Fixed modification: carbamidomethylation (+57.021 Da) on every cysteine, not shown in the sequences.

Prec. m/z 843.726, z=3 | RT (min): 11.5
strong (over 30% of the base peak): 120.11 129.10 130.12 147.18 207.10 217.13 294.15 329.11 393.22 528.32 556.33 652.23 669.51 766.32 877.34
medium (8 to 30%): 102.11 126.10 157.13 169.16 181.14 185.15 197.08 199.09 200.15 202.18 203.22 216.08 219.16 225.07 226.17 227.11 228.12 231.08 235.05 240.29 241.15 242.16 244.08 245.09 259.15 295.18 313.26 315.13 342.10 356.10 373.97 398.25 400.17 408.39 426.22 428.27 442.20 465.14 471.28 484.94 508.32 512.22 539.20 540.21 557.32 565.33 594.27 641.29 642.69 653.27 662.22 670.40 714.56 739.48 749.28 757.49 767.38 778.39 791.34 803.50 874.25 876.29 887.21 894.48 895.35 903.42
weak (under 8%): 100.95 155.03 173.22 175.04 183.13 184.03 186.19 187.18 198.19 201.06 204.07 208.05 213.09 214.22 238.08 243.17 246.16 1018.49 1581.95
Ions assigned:
147.18: y1
294.15: y2
393.22: y3
197.08: y3++
508.32: y4
565.33: y5
652.23: y6
766.32: y7
894.48: y8
512.22: y9++
887.21: y15++
228.12: b2
329.11: b3
556.33: b5
669.51: b6
903.42: b8
1018.49: b9
129.10: y1-H2O
749.28: y7-NH3
877.34: y8-NH3
426.22: b4-NH3
739.48: b7-NH3
100.95: a1
200.15: a2
528.32: a5
120.11: F immonium
557.32: b5 M+1
653.27: y6 M+1
670.40: b6 M+1
767.38: y7 M+1
ID: KVTNIISFDDEEDEQNSGDVFK - 0.99
Mods: none
Elemental formula: C108H165N27O43
Calculated monoisotopic mass: 2528.1555 Da
Share of listed intensity explained: 49%
Bonds covered: 16 of 21
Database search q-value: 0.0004
Residues whose order the peaks leave open: K1-V2, N4-I5, D10-D13

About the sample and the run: Enzymatic digestion was performed using trypsin. Spectra were acquired on Orbitrap Fusion Lumos. Fragments were measured at unit resolution, so match them within 0.5 m/z.